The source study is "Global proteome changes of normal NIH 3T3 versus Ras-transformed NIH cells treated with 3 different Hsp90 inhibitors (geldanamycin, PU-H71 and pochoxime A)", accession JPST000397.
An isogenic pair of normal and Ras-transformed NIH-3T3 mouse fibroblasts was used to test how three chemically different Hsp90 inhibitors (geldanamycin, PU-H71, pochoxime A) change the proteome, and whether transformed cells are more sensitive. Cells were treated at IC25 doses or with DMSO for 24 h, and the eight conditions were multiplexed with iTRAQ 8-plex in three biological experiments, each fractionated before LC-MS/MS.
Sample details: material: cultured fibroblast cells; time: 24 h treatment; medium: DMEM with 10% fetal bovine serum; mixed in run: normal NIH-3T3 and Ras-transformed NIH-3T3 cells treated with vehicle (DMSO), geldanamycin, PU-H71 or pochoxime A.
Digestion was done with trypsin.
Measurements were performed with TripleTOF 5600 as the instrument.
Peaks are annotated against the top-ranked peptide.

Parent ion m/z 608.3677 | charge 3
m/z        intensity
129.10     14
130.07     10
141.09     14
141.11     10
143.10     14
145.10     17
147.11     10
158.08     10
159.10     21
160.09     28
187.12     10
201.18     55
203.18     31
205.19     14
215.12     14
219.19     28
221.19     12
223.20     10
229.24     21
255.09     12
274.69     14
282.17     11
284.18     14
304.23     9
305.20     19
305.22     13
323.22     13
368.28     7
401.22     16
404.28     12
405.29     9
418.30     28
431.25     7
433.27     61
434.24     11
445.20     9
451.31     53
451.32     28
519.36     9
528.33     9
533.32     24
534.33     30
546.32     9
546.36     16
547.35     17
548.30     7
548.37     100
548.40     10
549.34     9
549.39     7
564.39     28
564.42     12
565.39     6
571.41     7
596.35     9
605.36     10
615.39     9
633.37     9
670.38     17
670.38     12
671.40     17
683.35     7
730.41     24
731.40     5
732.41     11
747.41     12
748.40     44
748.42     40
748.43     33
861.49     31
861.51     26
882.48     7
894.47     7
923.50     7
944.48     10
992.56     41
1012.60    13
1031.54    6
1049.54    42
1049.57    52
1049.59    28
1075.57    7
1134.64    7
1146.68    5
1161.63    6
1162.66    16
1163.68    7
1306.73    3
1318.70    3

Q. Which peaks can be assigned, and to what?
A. y2(2+) 274.69 | intact tag 305.22 | a1 405.29 | b1 433.27 | y1 451.32 | b2 546.36 | y2 548.37 | b3-H2O 615.39 | b4-H2O 730.41 | b4-NH3 731.40 | b4 748.42 | b5 861.51 | b6 992.56 | b7-H2O 1031.54 | b7 1049.57 | b8 1162.66

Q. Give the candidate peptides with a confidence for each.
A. (+304.21)-QISDLMGLIPK(+304.21) 0.99

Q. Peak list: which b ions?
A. b1, b2, b4, b5, b6, b7 and b8.

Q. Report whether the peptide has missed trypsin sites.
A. Count: 0.